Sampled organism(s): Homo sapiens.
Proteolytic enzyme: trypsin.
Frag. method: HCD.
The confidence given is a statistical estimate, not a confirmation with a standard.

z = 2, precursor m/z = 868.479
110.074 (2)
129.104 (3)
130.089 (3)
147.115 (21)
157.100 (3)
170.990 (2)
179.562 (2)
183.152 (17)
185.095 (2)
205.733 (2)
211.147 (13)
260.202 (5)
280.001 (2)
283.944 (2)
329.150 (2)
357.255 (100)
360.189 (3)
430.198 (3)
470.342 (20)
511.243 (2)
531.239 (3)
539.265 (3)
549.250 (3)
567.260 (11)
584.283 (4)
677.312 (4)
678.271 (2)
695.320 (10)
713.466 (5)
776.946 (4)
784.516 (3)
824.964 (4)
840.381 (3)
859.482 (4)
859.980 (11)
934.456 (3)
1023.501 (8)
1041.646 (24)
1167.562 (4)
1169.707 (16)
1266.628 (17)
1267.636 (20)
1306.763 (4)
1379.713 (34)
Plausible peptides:
1. SPGSTHQGSLASGVLPIK: firm
PTMs: none
Explained intensity: 90%
Bonds covered: 12 of 17
Observed mass: 1734.943 Da
Order not fixed by the main ion series: G3-S4, G8-A11, S12-G13
Peak labels: y1 +K (147.115); y2 +I (260.202); y3 +P (357.255); y4 +L (470.342); y7 +SGV (713.466); y11 (1041.646); y12 +Q (1169.707); y13 +H (1306.763); y17++ (824.964); b2 +SP (185.095); b4 +GS (329.150); b5 +T (430.198); b6 +H (567.260); b7 +Q (695.320); b11 (1023.501); b13 +SG (1167.562); b13++ (584.283); b14 +V (1266.628); b15 +L (1379.713); y1-H2O (129.104); y1-NH3 (130.089); b6-H2O (549.250); b7-H2O (677.312); b10-H2O (934.456); a2 (157.100); a6 (539.265); parent-H2O++ (859.482); internal LP-CO (183.152); internal LP (211.147); immonium H (110.074); b14 isotope (1267.636)